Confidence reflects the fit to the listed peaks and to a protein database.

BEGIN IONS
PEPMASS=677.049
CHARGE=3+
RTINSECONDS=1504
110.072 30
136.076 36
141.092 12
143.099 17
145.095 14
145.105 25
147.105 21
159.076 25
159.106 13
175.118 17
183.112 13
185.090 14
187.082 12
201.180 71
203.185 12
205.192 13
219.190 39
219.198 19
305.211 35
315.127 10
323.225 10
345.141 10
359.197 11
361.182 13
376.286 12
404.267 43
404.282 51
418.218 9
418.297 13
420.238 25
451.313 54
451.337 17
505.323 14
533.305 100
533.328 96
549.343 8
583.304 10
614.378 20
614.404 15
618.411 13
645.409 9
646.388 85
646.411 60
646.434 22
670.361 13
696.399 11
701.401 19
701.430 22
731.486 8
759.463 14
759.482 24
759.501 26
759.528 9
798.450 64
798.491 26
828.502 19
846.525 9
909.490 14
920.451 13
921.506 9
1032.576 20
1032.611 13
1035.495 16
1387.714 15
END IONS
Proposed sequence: [iTRAQ8plex]-VEILSADAQPSYK[iTRAQ8plex]
Conf.: 99%
Lower-ranked matches: none
Mods: an iTRAQ 8-plex tag on the N-terminus and an iTRAQ 8-plex tag on K13 | Explained intensity: 34% | Backbone bonds with an ion: 9 of 12 | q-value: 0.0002 | Observed mass: 2028.125 Da | Residues whose order the peaks leave open: A6-D7, A8-P10
Fragment matches: {"136.076": "imm Y", "305.211": "tag ion", "345.141": "int SADA", "376.286": "a1", "404.282": "b1", "451.313": "y1", "505.323": "a2", "533.328": "b2", "583.304": "y8-H2O++", "614.378": "y2", "618.411": "a3", "646.411": "b3", "701.401": "y3", "759.501": "b4", "828.502": "b5-H2O", "846.525": "b5", "909.490": "y5-NH3", "1032.576": "b7"}

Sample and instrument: The sample comes from Arachis hypogaea. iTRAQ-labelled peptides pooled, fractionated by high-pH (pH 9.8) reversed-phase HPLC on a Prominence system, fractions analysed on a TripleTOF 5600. Peptides were produced with trypsin as the protease. Spectra from TripleTOF 5600.